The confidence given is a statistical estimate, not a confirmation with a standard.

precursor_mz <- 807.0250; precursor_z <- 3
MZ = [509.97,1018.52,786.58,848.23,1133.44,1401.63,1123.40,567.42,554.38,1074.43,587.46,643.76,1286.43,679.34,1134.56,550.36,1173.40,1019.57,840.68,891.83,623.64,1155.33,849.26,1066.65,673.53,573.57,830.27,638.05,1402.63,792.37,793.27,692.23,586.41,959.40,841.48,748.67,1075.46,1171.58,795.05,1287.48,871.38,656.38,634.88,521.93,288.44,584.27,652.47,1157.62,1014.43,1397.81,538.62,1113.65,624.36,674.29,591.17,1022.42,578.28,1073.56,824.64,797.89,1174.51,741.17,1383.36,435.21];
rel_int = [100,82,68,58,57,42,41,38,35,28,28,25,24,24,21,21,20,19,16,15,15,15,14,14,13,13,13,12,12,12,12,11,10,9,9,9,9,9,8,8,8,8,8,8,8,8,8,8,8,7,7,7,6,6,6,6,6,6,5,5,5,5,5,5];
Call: EPDS[+79.9663]EPLPEVLDPEIEDM[+15.9949]IR
Confidence in the match: 99%
Molecular formula: C100H160N23O42PS; Calculated mass: 2418.0550 Da; Precursor mass error: -0.7 ppm; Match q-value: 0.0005; Precursor neutral mass: 2418.053 Da
Annotation: y8^2 at 509.97; y8 at 1018.52; y13^2 at 786.58; b7 at 848.23; y9 at 1133.44; b12 at 1401.63; b19^2 at 1123.40; y9^2 at 567.42; b9 at 1074.43; b10^2 at 587.46; b11^2 at 643.76; b11 at 1286.43; y5 at 679.34; y9 13C at 1134.56; y4 at 550.36; b10 at 1173.40; y8 13C at 1019.57; y15^2 at 891.83; y10^2 at 623.64; b7 13C at 849.26; b18^2 at 1066.65; y11^2 at 673.53; b7-18 at 830.27; b5 at 638.05; b12 13C at 1402.63; y6 at 792.37; b12-18^2 at 692.23; b9 13C at 1075.46; b11 13C at 1287.48; b15^2 at 871.38; b11-18^2 at 634.88; y2 at 288.44; b12-98^2 at 652.47; b10-98^2 at 538.62; b10-18^2 at 578.28; b10 13C at 1174.51; y3 at 435.21

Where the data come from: Experimental condition: organism: Chlamydomonas reinhardtii; material: cells; genotype: tar1-1 mutant; medium: photoautotrophic, nitrogen-deficient, air with 5% CO2. The proteins had been digested by trypsin. The peptides were measured on LTQ Orbitrap. Expect fragment mass errors of up to 0.5 m/z.